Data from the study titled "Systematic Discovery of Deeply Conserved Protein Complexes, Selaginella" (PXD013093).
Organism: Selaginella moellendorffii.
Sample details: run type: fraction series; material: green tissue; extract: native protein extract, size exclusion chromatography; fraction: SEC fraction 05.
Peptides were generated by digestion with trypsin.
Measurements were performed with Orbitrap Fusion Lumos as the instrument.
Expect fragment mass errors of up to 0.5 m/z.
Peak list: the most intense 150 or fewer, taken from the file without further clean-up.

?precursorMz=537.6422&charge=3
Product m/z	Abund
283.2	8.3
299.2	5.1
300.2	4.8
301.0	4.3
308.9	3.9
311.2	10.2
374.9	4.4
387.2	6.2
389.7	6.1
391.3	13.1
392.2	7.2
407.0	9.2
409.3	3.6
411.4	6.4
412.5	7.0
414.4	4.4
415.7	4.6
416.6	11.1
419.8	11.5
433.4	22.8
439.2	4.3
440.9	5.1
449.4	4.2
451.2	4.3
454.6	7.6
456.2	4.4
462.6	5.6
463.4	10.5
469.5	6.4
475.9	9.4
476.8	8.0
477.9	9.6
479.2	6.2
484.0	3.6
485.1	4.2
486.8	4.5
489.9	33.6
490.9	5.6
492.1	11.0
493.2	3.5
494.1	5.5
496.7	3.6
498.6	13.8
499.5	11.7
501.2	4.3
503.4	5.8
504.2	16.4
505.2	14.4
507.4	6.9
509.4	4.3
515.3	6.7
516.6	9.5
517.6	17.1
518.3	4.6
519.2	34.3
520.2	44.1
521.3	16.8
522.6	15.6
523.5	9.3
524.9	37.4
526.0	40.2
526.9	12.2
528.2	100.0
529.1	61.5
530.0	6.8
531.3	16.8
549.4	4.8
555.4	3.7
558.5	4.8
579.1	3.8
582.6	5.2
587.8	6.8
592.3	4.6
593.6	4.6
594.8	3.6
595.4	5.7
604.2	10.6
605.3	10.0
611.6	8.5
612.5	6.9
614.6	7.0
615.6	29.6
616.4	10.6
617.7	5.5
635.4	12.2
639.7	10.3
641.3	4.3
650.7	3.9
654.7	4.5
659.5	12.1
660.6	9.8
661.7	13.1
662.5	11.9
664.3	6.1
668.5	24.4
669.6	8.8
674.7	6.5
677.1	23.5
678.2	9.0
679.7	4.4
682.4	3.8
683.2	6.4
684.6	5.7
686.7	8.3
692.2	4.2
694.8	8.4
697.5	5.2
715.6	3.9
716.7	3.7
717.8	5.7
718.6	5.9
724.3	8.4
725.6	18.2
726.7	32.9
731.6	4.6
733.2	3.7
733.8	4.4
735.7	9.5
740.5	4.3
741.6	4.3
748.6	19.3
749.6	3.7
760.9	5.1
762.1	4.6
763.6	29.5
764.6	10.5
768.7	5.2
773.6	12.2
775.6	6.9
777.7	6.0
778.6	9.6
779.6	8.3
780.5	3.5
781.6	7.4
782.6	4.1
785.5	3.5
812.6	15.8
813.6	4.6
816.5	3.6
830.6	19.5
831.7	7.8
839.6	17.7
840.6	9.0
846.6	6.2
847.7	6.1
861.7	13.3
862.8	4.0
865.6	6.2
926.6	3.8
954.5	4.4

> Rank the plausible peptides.
#1 RVEILGLGSAPELEK (confidence 98%)

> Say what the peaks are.
391.3 b7^2, 463.4 b9^2 or y9-H2O^2, 489.9 b10-H2O^2, 498.6 b4, 611.6 b5, 615.6 y5, 616.4 y5 iso1, 686.7 y6, 773.6 y7, 781.6 b7, 782.6 b7 iso1, 830.6 y8, 831.7 y8 iso1

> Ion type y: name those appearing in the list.
y5, y6, y7 and y8.